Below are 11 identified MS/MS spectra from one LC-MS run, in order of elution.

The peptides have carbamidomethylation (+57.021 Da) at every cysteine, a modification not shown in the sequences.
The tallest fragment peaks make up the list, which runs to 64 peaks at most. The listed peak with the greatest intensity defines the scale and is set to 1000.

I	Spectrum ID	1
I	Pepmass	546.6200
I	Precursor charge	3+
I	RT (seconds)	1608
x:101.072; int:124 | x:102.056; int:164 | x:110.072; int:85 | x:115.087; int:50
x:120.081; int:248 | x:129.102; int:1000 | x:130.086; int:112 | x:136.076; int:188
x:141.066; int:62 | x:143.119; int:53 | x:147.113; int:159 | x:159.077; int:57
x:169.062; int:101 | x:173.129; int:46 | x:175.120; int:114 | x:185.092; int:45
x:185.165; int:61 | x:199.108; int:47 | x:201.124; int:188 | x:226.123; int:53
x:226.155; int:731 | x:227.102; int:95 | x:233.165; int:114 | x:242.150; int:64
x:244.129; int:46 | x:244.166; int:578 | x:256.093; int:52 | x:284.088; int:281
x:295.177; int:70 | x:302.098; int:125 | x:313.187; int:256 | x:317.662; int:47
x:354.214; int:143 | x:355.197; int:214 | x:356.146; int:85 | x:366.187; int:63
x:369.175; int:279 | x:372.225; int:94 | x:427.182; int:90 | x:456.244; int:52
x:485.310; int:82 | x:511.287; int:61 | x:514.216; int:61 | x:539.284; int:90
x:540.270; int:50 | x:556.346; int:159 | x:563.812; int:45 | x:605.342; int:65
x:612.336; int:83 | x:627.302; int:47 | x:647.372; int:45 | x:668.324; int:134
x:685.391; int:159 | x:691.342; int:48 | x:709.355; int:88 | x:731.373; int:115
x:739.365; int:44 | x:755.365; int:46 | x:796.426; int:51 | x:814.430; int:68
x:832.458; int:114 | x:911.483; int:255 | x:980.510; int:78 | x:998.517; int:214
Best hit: EGDIPKSPEEAIQPK
Estimated probability: 0.99
Modifications: none
Formula: C71H116N18O26
From protein: Thioredoxin domain-containing protein 2 (TXNDC2, Q86VQ3)
Assigned peaks:
147.113: y1
244.166: y2
372.225: y3
485.310: y4
556.346: y5
685.391: y6
814.430: y7
911.483: y8
456.244: y8(2+)
998.517: y9
563.812: y10(2+)
612.336: y11(2+)
302.098: b3
129.102: y1-18
130.086: y1-17
226.155: y2-18
354.214: y3-18
355.197: y3-17
796.426: y7-18
980.510: y9-18
169.062: b2-18
284.088: b3-18
709.355: b7-18
102.056: a1
159.077: a2
295.177: int PKS-18
313.187: int PKS
356.146: int PEE
427.182: int PEEA
539.284: int PKSPE
540.270: int PEEAI
668.324: int PKSPEE
101.072: immonium Q

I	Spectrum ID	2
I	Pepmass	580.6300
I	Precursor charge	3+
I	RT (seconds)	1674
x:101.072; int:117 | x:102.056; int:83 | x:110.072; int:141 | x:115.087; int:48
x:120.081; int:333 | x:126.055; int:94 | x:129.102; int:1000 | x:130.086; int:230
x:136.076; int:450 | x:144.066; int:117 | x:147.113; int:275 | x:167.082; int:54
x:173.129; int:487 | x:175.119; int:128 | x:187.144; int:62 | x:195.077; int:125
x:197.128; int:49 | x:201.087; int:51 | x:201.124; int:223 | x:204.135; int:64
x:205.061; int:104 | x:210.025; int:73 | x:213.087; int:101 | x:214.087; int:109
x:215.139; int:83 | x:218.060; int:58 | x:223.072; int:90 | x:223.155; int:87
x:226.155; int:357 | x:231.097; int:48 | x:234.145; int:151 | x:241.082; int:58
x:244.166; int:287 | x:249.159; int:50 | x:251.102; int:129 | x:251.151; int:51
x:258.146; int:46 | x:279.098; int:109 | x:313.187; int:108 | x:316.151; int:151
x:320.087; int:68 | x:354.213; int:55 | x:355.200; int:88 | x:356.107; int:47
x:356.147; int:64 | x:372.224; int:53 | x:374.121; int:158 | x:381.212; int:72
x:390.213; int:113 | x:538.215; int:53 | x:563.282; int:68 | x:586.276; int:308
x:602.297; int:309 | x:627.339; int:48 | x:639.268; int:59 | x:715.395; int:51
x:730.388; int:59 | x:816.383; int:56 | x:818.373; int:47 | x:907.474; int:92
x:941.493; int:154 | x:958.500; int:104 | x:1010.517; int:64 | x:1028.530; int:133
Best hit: (+42.01)-ESDIPKSPEETIQPK
Estimated probability: 0.99
Modifications: acetylation on the N-terminus
Formula: C75H122N18O29
From protein: Thioredoxin domain-containing protein 2 (TXNDC2, Q86VQ3)
Assigned peaks:
147.113: y1
244.166: y2
372.224: y3
715.395: y6
941.493: y8
1028.530: y9
627.339: y11(2+)
374.121: b3
129.102: y1-18
130.086: y1-17
226.155: y2-18
354.213: y3-18
355.200: y3-17
1010.517: y9-18
241.082: b2-18
356.107: b3-18
144.066: a1
231.097: a2
313.187: int PKS
316.151: int SDI
356.147: int PEE
101.072: immonium Q
102.056: immonium E

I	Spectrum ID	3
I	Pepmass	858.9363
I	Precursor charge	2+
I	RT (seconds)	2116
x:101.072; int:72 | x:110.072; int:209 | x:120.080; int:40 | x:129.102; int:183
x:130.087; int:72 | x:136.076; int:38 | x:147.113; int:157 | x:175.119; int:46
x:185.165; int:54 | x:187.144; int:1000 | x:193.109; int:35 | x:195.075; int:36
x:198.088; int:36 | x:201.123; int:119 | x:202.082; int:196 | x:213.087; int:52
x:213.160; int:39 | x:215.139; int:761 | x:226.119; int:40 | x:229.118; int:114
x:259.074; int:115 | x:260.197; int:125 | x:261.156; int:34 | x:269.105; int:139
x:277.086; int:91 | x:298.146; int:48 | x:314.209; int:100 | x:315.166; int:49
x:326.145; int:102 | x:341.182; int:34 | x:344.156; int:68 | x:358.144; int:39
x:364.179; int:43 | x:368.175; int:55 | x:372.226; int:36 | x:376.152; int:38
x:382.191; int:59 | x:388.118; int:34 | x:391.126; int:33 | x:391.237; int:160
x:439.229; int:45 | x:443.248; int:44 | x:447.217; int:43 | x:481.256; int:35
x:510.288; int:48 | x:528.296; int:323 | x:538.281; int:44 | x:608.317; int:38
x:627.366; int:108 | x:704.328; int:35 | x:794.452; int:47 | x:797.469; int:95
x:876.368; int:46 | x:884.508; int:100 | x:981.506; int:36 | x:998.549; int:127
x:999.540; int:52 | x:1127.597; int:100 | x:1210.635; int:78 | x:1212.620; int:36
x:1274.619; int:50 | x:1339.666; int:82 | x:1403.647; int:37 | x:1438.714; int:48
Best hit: TIVEM(+15.99)ENSGLVHMLK
Estimated probability: 0.99
Modifications: oxidation on M5
Formula: C73H125N19O24S2
From protein: Cullin-3 (CUL3, Q13618)
Assigned peaks:
147.113: y1
260.197: y2
391.237: y3
528.296: y4
627.366: y5
797.469: y7
884.508: y8
998.549: y9
1127.597: y10
1274.619: y11
1403.647: y12
215.139: b2
314.209: b3
443.248: b4
129.102: y1-18
130.087: y1-17
510.288: y4-18
981.506: y9-17
1339.666: y12-64
187.144: a2
185.165: int IV-28
201.123: int VE-28
202.082: int NS
213.160: int IV
229.118: int VE
259.074: int EM(+15.99)-18
269.105: int HM
277.086: int EM(+15.99)
358.144: int VEM(+15.99)-18
368.175: int VHM
376.152: int VEM(+15.99)
382.191: int HML
391.126: int M(+15.99)EN
481.256: int LVHM
110.072: immonium H

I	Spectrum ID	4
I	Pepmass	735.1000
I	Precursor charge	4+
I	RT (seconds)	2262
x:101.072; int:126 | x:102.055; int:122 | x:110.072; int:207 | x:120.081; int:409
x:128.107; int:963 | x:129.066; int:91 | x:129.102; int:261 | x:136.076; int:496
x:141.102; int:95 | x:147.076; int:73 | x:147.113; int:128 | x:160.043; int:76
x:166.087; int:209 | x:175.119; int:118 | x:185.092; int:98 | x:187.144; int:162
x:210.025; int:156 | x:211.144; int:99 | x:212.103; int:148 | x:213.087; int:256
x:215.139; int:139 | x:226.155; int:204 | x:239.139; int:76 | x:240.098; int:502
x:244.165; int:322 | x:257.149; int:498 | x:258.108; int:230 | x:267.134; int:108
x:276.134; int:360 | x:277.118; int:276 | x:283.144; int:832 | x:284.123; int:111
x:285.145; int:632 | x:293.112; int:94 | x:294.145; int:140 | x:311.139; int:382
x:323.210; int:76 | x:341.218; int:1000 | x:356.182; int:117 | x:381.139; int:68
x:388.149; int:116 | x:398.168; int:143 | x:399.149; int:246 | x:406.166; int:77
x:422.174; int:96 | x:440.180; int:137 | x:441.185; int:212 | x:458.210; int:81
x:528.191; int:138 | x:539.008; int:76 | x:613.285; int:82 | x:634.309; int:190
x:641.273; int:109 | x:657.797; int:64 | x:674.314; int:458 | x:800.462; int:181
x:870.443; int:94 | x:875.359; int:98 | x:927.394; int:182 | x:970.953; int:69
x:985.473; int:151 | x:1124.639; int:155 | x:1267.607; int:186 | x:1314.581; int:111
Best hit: (+43.01)-LEAPDADELPKGEFDPGQDTYQHPPK
Estimated probability: 0.90
Modifications: carbamylation on the N-terminus
Formula: C129H189N33O46
From protein: Aconitate hydratase, mitochondrial (ACO2, Q99798)
Assigned peaks:
147.113: y1
244.165: y2
341.218: y3
870.443: y7
985.473: y8
1267.607: y11
634.309: y11(2+)
970.953: y17(2+)
226.155: y2-18
323.210: y3-18
129.102: a1
284.123: int APD
398.168: int DPGQ
399.149: int PDAD
528.191: int PDADE
641.273: int PDADEL
674.314: int PKGEFD
101.072: immonium Q
102.055: immonium E
110.072: immonium H
120.081: immonium F
136.076: immonium Y

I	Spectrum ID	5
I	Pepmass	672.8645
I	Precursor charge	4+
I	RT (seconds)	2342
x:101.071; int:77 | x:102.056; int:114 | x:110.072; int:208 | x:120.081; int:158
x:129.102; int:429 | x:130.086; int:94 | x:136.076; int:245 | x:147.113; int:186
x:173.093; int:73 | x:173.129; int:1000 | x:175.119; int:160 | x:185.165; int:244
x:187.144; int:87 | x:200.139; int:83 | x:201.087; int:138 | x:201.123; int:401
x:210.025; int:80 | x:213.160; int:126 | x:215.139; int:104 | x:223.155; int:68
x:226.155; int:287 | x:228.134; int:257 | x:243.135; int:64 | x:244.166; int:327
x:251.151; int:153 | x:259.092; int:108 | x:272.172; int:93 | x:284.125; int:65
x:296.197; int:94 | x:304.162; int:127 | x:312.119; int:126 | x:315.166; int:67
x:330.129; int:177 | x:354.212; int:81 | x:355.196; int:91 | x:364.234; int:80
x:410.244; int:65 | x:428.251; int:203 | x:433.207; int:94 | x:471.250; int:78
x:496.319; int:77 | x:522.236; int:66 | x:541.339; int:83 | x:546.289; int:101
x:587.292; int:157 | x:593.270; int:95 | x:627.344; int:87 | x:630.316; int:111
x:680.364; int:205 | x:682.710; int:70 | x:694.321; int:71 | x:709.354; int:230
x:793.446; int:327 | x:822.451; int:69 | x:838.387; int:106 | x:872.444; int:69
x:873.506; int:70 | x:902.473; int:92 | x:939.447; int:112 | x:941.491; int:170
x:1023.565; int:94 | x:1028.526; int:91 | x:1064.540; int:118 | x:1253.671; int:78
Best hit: SLEEAIPPKEIDIPKSPEETIQPK
Estimated probability: 0.90
Modifications: none
Formula: C120H198N28O41
From protein: Thioredoxin domain-containing protein 2 (TXNDC2, Q86VQ3)
Assigned peaks:
147.113: y1
244.166: y2
941.491: y8
471.250: y8(2+)
1028.526: y9
1253.671: y11
627.344: y11(2+)
1023.565: y18(2+)
682.710: y18(3+)
201.123: b2
129.102: y1-18
130.086: y1-17
226.155: y2-18
354.212: y3-18
355.196: y3-17
822.451: b15-17(2+)
173.129: a2
312.119: int EEA-18
330.129: int EEA
680.364: int PPKEID
101.071: immonium Q
102.056: immonium E

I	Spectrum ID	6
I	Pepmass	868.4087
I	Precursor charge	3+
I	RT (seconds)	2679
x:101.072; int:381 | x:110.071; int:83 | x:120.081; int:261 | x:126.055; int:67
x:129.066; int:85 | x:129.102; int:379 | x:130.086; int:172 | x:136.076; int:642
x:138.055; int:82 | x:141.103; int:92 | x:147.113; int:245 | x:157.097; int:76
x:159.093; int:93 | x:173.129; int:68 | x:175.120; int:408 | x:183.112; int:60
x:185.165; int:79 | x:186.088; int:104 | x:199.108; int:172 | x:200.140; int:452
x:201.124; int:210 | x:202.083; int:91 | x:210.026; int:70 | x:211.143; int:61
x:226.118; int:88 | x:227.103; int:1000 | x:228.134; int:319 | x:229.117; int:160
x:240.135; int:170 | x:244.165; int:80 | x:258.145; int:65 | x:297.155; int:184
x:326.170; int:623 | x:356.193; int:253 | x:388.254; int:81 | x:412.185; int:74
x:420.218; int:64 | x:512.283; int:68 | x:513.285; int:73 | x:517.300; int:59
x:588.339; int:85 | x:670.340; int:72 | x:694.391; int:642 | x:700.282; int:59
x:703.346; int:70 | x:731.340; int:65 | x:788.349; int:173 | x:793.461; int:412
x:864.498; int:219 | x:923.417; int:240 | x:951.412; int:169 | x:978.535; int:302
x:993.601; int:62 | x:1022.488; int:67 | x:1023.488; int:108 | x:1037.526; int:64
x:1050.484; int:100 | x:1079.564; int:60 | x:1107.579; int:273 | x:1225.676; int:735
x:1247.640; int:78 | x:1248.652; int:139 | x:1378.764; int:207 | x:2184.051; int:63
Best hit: WRECVGYVNSNMENAVGSLYVR
Estimated probability: 0.90
Modifications: only the fixed ones
Formula: C112H171N33O35S2
From protein: Membrane metallo-endopeptidase-like 1 (MMEL1, Q495T6)
Assigned peaks:
175.120: y1
694.391: y6
793.461: y7
864.498: y8
978.535: y9
1107.579: y10
731.340: b5
788.349: b6
951.412: b7
1050.484: b8
420.218: y3-17
923.417: a7
1022.488: a8
228.134: int AVG
240.135: int GSL-18
258.145: int GSL
136.076: immonium Y
159.093: immonium W

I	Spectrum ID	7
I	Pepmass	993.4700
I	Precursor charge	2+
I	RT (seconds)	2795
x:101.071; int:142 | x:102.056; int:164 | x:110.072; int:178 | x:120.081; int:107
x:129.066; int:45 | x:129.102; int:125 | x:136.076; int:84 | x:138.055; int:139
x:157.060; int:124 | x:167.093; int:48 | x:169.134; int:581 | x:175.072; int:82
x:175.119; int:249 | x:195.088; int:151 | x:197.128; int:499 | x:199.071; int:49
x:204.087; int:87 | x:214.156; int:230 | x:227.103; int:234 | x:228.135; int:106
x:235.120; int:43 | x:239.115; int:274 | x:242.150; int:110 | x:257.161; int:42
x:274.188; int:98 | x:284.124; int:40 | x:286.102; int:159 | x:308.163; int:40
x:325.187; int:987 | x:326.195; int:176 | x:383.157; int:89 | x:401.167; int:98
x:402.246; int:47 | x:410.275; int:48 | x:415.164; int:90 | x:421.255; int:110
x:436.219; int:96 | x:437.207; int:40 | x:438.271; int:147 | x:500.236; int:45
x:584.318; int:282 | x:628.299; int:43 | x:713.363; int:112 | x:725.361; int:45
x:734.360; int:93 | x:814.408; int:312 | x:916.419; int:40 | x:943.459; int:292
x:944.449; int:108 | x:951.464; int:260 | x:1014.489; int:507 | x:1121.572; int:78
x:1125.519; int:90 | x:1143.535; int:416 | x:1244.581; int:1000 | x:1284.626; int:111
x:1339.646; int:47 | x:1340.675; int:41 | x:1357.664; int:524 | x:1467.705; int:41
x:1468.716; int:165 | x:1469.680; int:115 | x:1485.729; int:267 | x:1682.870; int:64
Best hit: SSEPVQLTEAETEYFVR isolated at M+1
Estimated probability: 0.90
Modifications: none
Formula: C87H133N21O32
From protein: Coatomer subunit gamma-2 (COPG2, Q9UBF2)
Assigned peaks:
175.119: y1
274.188: y2
421.255: y3
584.318: y4
713.363: y5
814.408: y6
943.459: y7
1014.489: y8
1143.535: y9
1244.581: y10
1357.664: y11
1485.729: y12
175.072: b2
401.167: b4
500.236: b5
628.299: b6
257.161: y2-17
1125.519: y9-18
1339.646: y11-18
1467.705: y12-18
734.360: y12-18(2+)
157.060: b2-18
286.102: b3-18
383.157: b4-18
169.134: int PV-28
197.128: int PV
214.156: int QL-28
227.103: int EP
228.135: int VQ
242.150: int QL
325.187: int PVQ
438.271: int PVQL
101.071: immonium Q
102.056: immonium E
120.081: immonium F
136.076: immonium Y
1468.716: y12-18 isotope

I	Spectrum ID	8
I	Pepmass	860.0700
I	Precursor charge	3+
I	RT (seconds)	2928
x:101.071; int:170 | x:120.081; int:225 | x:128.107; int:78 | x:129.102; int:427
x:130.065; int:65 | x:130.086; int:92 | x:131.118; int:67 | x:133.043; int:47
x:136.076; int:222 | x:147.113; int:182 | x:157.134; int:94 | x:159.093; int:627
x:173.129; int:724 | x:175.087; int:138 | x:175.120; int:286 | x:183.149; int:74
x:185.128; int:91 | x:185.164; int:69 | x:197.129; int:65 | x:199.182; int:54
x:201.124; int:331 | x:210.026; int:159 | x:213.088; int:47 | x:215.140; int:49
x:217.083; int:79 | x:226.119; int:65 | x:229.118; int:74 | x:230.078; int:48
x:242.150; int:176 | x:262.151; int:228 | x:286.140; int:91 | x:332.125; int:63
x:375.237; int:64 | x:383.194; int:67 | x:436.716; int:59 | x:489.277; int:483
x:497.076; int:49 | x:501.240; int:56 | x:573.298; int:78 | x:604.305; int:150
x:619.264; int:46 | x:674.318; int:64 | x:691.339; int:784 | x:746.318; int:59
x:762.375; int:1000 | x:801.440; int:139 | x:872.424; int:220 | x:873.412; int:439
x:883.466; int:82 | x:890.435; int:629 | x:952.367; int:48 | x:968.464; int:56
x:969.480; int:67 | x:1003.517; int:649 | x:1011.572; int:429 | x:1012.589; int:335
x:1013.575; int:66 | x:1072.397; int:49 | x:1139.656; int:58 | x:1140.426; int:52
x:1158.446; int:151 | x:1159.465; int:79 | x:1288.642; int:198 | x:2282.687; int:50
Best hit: LASETEDNDNSLGDILQASDNLSR isolated at M+1
Estimated probability: 0.90
Modifications: none
Formula: C103H169N31O46
From protein: ADP-ribosylation factor-binding protein GGA3 (GGA3, Q9NZ52)
Assigned peaks:
175.120: y1
262.151: y2
375.237: y3
489.277: y4
604.305: y5
691.339: y6
762.375: y7
890.435: y8
1003.517: y9
1288.642: y12
185.128: b2
746.318: b7
674.318: y6-17
872.424: y8-18
873.412: y8-17
436.716: y8-18(2+)
383.194: b4-18
1072.397: b10-17
1158.446: b11-18
157.134: a2
173.129: int SL-28
201.124: int SL
217.083: int SE
229.118: int DI
230.078: int DN
242.150: int LQ
286.140: int LGD
101.071: immonium Q

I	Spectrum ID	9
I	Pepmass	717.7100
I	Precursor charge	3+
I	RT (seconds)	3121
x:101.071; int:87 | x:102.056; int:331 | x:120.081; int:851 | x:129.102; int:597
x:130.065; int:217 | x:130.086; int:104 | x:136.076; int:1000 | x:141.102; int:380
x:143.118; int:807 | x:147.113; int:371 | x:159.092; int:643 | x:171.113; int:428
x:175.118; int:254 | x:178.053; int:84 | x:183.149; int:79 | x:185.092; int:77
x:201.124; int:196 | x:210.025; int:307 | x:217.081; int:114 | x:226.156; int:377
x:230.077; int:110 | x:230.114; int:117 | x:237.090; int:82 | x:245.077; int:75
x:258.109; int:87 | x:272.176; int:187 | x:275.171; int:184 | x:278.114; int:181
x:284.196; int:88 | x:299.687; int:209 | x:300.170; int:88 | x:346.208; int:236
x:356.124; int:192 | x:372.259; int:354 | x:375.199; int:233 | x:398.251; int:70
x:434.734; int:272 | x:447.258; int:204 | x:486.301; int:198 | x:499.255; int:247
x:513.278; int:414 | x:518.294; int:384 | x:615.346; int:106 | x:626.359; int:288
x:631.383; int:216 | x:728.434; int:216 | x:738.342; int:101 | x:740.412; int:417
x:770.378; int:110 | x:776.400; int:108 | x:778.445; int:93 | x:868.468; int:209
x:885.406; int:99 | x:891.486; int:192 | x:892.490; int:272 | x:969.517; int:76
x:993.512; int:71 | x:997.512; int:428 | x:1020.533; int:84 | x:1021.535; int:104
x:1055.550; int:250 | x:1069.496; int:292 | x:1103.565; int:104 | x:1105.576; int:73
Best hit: (+42.01)-RAKDINQEVYNFLATAGAK
Estimated probability: 0.99
Modifications: acetylation on the N-terminus
Formula: C95H151N27O30
From protein: Aconitate hydratase, mitochondrial (ACO2, Q99798)
Assigned peaks:
147.113: y1
275.171: y3
346.208: y4
447.258: y5
518.294: y6
631.383: y7
778.445: y8
892.490: y9
1055.550: y10
398.251: b3
513.278: b4
626.359: b5
740.412: b6
868.468: b7
434.734: b7(2+)
997.512: b8
499.255: b8(2+)
129.102: y1-18
130.086: y1-17
201.124: y2-17
969.517: a8
230.114: int TAG
258.109: int QE
278.114: int YN
101.071: immonium Q
102.056: immonium E
120.081: immonium F
136.076: immonium Y

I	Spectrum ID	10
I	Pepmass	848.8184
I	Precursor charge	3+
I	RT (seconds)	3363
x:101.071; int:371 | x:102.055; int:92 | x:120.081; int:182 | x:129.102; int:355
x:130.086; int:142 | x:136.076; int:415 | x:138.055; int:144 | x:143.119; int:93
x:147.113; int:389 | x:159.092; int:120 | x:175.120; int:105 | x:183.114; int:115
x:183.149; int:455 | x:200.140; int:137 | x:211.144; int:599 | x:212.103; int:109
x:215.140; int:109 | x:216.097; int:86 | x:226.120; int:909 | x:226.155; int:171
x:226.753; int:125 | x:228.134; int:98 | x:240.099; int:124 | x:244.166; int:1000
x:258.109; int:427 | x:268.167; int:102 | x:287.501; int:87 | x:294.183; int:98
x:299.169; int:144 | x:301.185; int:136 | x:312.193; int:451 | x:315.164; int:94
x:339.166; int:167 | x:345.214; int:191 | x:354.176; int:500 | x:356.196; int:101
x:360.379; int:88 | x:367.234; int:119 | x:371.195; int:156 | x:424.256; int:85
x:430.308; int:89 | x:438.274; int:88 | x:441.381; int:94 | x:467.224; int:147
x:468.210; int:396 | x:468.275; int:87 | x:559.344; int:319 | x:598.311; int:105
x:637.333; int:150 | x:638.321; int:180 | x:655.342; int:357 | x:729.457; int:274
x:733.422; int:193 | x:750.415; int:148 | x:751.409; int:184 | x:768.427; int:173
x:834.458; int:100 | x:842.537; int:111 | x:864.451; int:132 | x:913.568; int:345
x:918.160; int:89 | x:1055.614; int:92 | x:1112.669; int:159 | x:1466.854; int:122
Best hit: QVQELGIPLTPQQAQALGITLTPK
Estimated probability: 0.99
Modifications: none
Formula: C114H194N30O35
From protein: Protein FAM186A (FAM186A, A6NE01)
Assigned peaks:
147.113: y1
244.166: y2
345.214: y3
559.344: y5
729.457: y7
842.537: y8
913.568: y9
1112.669: y11
733.422: y14(2+)
228.134: b2
356.196: b3
655.342: b6
768.427: b7
129.102: y1-18
130.086: y1-17
226.155: y2-18
339.166: b3-17
467.224: b4-18
468.210: b4-17
637.333: b6-18
638.321: b6-17
750.415: b7-18
101.071: a1
200.140: a2
183.149: int IP-28
211.144: int IP
215.140: int LT
226.120: int PQ
240.099: int QE-18
258.109: int QE
268.167: int GIP
294.183: int PLT-18
312.193: int PLT
354.176: int PQQ
371.195: int QEL
102.055: immonium E

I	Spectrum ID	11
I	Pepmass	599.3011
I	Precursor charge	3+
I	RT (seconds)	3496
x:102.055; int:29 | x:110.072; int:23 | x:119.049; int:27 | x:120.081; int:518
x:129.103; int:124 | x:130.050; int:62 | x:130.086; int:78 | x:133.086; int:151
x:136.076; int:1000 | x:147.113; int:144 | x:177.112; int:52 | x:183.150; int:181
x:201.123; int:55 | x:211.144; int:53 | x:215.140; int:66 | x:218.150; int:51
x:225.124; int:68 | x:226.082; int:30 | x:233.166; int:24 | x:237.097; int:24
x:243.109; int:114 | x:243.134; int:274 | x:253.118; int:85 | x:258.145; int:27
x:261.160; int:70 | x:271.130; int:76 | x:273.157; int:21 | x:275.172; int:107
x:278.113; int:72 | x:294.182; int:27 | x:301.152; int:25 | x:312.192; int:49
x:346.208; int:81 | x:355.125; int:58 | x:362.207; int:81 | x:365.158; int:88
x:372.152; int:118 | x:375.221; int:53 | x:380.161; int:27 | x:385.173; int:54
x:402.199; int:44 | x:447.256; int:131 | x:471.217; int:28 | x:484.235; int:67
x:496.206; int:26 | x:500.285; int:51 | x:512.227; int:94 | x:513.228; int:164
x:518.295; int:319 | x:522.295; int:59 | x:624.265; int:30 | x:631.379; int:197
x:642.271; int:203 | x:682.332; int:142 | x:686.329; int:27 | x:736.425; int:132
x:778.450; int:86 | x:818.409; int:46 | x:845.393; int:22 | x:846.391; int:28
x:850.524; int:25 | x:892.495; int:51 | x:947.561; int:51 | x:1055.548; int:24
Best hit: (+42.01)-DINQEVYNFLATAGAK
Estimated probability: 0.99
Modifications: acetylation on the N-terminus
Formula: C80H122N20O27
From protein: Aconitate hydratase, mitochondrial (ACO2, Q99798)
Assigned peaks:
147.113: y1
218.150: y2
275.172: y3
346.208: y4
447.256: y5
518.295: y6
631.379: y7
778.450: y8
892.495: y9
1055.548: y10
271.130: b2
385.173: b3
513.228: b4
642.271: b5
129.103: y1-18
130.086: y1-17
201.123: y2-17
258.145: y3-17
500.285: y6-18
253.118: b2-18
496.206: b4-17
624.265: b5-18
130.050: a1
243.134: a2
233.166: int FL-28
243.109: int NQ
261.160: int FL
278.113: int YN
301.152: int ATAG
372.152: int NQE
102.055: immonium E
120.081: immonium F
136.076: immonium Y

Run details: The sample comes from Homo sapiens. Part of the Human Proteome Project chromosome-centric effort to find missing proteins in ejaculated human spermatozoa. Sperm proteins were fractionated and analysed by shotgun LC-MS/MS, with candidate missing proteins validated by targeted LC-SRM and antibody-based methods. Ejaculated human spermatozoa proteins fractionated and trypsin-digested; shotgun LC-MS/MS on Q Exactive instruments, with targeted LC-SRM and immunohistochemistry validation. Sample conditions: material: ejaculated spermatozoa. The sample was digested using trypsin. Precursor fragmentation: HCD.